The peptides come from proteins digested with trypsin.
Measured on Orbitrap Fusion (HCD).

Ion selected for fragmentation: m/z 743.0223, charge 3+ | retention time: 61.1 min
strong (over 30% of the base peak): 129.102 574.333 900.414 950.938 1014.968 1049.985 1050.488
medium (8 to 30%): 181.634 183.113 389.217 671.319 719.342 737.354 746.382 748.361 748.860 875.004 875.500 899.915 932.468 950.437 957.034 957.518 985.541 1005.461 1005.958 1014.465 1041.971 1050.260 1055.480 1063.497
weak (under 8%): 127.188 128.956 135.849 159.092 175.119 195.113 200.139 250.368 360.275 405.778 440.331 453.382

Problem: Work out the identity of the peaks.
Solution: y1 +R at 175.119, y5 at 574.333, y7 +GD at 746.382, y8 +W at 932.468, y9 +M at 1063.497, y12(2+) +RFE at 748.361, y15(2+) +STD at 899.915, y16(2+) +T at 950.437, y17(2+) +Q at 1014.465, y18(2+) +A at 1049.985, b2 +KA at 200.139, y17-H2O(2+) at 1005.461, y17-NH3(2+) at 1005.958, b2-NH3 at 183.113, prec-NH3(3+) at 737.354, imm(W) at 159.092, y12(2+) 13C at 748.860, y15(2+) 13C at 900.414, y16(2+) 13C at 950.938, y18(2+) 13C at 1050.488

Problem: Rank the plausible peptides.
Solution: KAQTSTDRFEMWGDGLQTR (confidence 0.99)

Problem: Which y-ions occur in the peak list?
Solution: y1, y5, y7, y8, y9, y12, y15, y16, y17 and y18.

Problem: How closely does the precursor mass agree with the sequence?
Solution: The calculated m/z is 743.0235, so the error is -1.7 ppm.